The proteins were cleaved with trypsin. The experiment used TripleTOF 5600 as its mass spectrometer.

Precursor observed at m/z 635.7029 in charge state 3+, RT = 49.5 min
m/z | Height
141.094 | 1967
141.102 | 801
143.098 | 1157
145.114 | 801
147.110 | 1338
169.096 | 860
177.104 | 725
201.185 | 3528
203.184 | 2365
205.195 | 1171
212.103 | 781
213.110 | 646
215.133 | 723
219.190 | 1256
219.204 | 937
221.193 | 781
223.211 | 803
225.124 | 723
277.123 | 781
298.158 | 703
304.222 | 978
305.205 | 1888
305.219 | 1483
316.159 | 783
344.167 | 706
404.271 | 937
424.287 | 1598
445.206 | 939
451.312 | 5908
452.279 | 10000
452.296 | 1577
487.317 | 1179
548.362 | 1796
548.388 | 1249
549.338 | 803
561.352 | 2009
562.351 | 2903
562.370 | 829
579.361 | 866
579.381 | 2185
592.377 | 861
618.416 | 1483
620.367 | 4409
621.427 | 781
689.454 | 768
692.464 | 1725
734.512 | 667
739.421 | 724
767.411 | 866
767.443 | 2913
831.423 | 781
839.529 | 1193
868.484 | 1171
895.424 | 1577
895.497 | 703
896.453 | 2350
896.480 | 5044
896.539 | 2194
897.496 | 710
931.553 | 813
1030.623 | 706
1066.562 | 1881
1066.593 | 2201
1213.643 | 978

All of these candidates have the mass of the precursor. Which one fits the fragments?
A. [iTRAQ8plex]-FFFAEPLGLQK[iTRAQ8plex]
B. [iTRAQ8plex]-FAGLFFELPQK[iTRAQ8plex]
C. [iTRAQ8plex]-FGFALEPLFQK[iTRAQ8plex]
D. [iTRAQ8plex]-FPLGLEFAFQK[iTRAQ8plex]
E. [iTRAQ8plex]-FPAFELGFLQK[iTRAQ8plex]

[iTRAQ8plex]-FPAFELGFLQK[iTRAQ8plex], candidate E. Series b and y, matched ions: 5 for A, 3 for B, 5 for C, 4 for D and 12 for E.

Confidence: almost certain, 99%
Matched peaks:
- 141.102: internal-PA-CO
- 169.096: internal-PA
- 424.287: a1
- 445.206: internal-PAFE
- 451.312: y1
- 452.279: b1
- 549.338: b2
- 562.351: y2-NH3
- 579.381: y2
- 592.377: a3
- 620.367: b3
- 692.464: y3
- 767.443: b4
- 839.529: y4
- 868.484: a5
- 896.480: b5
- 896.539: y5
- 1066.593: b7
- 1213.643: b8